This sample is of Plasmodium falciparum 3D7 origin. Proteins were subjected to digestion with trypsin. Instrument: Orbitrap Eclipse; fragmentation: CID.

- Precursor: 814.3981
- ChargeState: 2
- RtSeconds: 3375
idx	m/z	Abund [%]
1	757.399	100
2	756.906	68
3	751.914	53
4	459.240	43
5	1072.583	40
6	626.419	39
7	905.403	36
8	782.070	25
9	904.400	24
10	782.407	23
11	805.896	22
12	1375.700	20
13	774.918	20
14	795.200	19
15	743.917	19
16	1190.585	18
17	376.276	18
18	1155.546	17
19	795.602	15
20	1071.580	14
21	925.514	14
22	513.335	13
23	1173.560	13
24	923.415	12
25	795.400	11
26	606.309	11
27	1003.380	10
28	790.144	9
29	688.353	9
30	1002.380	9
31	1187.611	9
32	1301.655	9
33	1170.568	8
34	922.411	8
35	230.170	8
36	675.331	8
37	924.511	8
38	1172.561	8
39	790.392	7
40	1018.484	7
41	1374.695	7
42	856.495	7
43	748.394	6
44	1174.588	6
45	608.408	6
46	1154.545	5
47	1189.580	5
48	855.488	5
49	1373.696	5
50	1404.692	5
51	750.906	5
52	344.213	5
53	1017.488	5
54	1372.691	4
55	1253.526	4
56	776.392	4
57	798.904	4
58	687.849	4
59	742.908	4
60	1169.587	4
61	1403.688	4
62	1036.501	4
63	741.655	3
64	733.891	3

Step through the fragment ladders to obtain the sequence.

Precursor at m/z 814.3981 and 2+, hence neutral mass 1626.782 Da.

y ladder as read from the C-terminus, with water plus a proton (19.018) as the base:
y1 376.276: +357.258 = K(+229.16)
y2 513.335: +137.059 = H
y3 626.419: +113.084 = L/I
y5 855.488: +229.069 = a gap (could be D + N, in either order)
Intact peptide (MH+) less the final y ion: 772.30 = unidentified residues

b ions, from the N-terminus, starting at a proton (1.007):
b1 344.213: +343.206 = N with the terminal +229.16
b2 459.240: +115.027 = D
b3 606.309: +147.069 = F
b? 1002.380: +396.071 = unidentified residues
Remainder from the last b ion to MH+ minus water: 607.40 = unidentified residues

From b 606.309, y 855.488 and the neutral mass: 167.00 = S(+79.97)

The steps fix [TMT6plex]-NDFS[Phospho]<gap 229.069>LHK[TMT6plex], where a mass stands for residues that they leave open. I and L are not distinguished.

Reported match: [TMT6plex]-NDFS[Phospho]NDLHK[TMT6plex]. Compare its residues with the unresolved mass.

229.069 Da is ND, whose residues add up to 229.070.
The whole peptide comes to 1626.781 Da, against 1626.782 measured.

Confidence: 0.99
Peak labels:
376.276,y1 +K[TMT6plex]
513.335,y2 +H
626.419,y3 +L
855.488,y5 +ND
344.213,b1 +[TMT6plex]-N
459.240,b2 +D
606.309,b3 +F
1002.380,b6 +S[Phospho]ND
608.408,y3-18
924.511,y6-98
1071.580,y7-98
675.331,b4-98
904.400,b6-98
1017.488,b7-98
1154.545,b8-98
230.170,tag ion
1003.380,b6 iso1